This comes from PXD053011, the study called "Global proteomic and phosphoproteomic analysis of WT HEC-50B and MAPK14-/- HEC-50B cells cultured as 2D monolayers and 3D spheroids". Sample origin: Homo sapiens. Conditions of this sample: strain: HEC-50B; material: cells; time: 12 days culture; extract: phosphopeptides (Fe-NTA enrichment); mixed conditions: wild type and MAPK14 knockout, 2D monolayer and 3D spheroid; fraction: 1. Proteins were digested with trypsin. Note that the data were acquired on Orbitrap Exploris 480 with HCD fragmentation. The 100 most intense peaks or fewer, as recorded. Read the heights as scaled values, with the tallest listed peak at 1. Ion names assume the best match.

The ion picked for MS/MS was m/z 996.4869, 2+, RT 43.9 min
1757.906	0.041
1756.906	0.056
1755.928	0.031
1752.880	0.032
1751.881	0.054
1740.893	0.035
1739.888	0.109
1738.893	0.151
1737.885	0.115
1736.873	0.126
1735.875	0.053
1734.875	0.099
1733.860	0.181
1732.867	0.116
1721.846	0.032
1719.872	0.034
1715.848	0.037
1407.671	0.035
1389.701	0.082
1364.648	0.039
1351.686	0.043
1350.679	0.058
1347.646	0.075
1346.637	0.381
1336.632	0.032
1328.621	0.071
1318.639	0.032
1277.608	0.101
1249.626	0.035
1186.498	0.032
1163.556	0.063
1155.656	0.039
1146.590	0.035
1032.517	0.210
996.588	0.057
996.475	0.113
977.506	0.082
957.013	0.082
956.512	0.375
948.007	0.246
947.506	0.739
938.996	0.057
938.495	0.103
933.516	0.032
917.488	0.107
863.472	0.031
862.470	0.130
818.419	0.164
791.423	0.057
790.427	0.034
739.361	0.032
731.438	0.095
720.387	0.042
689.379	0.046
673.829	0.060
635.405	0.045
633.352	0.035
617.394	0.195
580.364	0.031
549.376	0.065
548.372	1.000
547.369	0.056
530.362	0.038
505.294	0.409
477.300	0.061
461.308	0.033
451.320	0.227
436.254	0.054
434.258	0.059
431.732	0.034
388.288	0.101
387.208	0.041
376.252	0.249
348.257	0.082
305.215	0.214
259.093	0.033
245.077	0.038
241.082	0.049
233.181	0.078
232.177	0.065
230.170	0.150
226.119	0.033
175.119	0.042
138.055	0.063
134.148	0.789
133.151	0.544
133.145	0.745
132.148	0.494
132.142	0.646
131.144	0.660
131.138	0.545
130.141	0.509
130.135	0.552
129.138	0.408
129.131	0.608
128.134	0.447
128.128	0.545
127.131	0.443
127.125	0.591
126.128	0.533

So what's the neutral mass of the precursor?
It comes to 1990.959 Da, via (m/z − 1.00728) × 2.

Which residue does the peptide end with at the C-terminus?
It is lysine (K).

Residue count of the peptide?
Number of residues: 12.

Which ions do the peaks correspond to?
126.128: tag reporter
127.125: tag reporter
127.131: tag reporter
128.128: tag reporter
128.134: tag reporter
129.131: tag reporter
129.138: tag reporter
130.135: tag reporter
130.141: tag reporter
131.138: tag reporter
131.144: tag reporter
132.142: tag reporter
132.148: tag reporter
133.145: tag reporter
133.151: tag reporter
134.148: tag reporter
305.215: tag ion
348.257: a1
376.252: b1
451.320: y1
477.300: a2
505.294: b2
530.362: y2-H2O
548.372: y2
549.376: y2 M+1
617.394: y3-H3PO4
689.379: b4
731.438: y4-H3PO4
790.427: a5
818.419: b5
862.470: y5-H3PO4
863.472: y5-H3PO4 M+1
917.488: b6
977.506: y6-H3PO4
1032.517: b7
1163.556: b8
1277.608: b9
1389.701: y10-H3PO4

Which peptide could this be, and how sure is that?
{"[TMTpro]-AEPSEVDMNS[Phospho]PK[TMTpro]": "confident"}